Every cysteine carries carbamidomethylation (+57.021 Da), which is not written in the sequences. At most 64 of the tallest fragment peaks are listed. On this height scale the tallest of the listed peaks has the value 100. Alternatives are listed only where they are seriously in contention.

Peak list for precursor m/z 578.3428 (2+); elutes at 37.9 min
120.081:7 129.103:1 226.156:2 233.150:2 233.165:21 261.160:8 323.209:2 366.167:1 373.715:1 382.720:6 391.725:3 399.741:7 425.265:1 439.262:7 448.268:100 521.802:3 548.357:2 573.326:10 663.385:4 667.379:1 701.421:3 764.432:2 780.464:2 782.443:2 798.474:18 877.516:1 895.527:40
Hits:
  LFPPKPKDTL, uncertain
  IFPPKPKDTL, uncertain
What each peak is (top candidate): 233.150 (y2); 573.326 (y5); 701.421 (y6); 798.474 (y7); 399.741 (y7 2+); 895.527 (y8); 448.268 (y8 2+); 521.802 (y9 2+); 261.160 (b2); 780.464 (y7-H2O); 877.516 (y8-H2O); 439.262 (y8-H2O 2+); 663.385 (b6-NH3); 233.165 (a2); 226.156 (int(PK)); 323.209 (int(PPK)); 548.357 (int(PPKPK)); 667.379 (int(PKPKDT)); 120.081 (imm(F))

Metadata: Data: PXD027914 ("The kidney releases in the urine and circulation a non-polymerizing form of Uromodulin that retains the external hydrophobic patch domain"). The origin of the sample is Homo sapiens. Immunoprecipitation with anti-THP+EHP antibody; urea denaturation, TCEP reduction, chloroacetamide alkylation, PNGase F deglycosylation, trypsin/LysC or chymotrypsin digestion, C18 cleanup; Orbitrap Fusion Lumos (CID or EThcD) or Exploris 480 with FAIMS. Recorded for this sample: method: Orbitrap Fusion Lumos, chymotrypsin digest, EThcD. Proteolysis was carried out with chymotrypsin. Tandem mass spectra were obtained by HCD.